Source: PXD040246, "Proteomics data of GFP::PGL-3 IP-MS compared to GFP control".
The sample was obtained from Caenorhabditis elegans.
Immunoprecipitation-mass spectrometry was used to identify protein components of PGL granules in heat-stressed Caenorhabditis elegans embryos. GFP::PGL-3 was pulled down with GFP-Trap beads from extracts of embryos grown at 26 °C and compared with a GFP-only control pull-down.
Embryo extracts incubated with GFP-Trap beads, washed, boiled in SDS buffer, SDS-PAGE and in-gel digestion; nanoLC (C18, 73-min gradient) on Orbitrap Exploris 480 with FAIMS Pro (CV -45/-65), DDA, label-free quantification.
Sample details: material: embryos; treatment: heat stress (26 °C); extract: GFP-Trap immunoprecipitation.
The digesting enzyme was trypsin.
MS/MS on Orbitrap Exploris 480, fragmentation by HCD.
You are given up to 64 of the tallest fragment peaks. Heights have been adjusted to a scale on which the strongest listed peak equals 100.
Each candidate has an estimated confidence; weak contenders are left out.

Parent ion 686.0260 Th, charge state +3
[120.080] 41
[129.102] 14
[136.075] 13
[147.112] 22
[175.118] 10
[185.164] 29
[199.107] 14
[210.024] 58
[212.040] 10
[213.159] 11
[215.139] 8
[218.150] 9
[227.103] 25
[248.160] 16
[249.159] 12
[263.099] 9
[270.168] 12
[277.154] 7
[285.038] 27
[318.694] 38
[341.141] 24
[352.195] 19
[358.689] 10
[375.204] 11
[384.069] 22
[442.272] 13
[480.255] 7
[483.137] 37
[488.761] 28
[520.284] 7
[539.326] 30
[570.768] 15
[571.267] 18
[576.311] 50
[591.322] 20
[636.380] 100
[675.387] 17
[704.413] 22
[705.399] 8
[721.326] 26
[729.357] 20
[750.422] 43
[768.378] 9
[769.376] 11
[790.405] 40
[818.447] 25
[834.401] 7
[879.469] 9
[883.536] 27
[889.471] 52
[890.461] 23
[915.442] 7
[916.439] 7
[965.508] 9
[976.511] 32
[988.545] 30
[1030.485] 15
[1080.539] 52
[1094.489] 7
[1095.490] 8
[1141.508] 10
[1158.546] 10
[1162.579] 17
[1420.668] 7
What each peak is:
120.080 → F immonium
175.118 → y_1
215.139 → b_2
270.168 → y_5(2+)
318.694 → y_6(2+)
341.141 → PEN internal
352.195 → b_3
442.272 → y_4
480.255 → y_9-17(2+)
488.761 → y_9(2+)
520.284 → b_5
539.326 → y_5
591.322 → b_6
636.380 → y_6
704.413 → b_7
750.422 → y_7
818.447 → b_8
879.469 → y_8
965.508 → b_9
976.511 → y_9
1080.539 → b_10
1420.668 → b_13
Rank 1: TIHPAAINFDPENPPPVAR
Posterior probability: 99%
Could also be: nothing close
Modified residues: none
Precursor mass error: +1.2 ppm
Intensity explained: 41%
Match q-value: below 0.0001
Source protein: BED-type domain-containing protein (bed-1, Q56VX2)
Protein positions: 97-115
Taxon: Caenorhabditis elegans
Neutral mass: 2055.056 Da
Order taken from the database: T1-I2, P4-A5, P16-A18